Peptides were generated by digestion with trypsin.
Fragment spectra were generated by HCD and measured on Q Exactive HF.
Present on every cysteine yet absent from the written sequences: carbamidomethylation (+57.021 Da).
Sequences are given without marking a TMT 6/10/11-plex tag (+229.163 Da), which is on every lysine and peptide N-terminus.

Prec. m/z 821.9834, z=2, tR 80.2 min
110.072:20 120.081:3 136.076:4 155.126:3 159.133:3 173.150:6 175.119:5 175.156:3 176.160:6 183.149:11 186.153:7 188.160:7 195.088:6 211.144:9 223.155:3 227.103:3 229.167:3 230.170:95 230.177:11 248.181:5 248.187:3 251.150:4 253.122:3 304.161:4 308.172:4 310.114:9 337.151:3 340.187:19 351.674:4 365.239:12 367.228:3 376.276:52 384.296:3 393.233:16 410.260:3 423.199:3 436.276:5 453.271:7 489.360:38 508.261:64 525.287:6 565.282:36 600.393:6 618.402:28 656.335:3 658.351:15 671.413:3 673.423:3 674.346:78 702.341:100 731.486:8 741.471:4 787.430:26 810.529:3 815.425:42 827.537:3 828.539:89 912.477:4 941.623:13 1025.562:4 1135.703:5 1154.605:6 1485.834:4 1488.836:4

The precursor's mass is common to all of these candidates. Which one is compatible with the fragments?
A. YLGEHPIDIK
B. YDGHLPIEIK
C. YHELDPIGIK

Option B.

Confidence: almost certain
Annotation: y(1) (376.276), y(2) (489.360), y(3) (618.402), y(4) (731.486), y(5) (828.539), y(6) (941.623), y(8) (1135.703), b(1) (393.233), b(2) (508.261), b(3) (565.282), b(4) (702.341), b(5) (815.425), b(6) (912.477), b(7) (1025.562), b(8) (1154.605), y(3)-H2O (600.393), y(5)-H2O (810.529), a(1) (365.239), a(4) (674.346), a(5) (787.430), internal LP-CO (183.149), internal GH (195.088), internal LP (211.144), internal HL-CO (223.155), internal HL (251.150), internal GHL (308.172), internal DGH (310.114), internal PIE (340.187), internal DGHL (423.199), internal LPIE (453.271), imm(H) (110.072), imm(Y) (136.076), whole tag (230.170)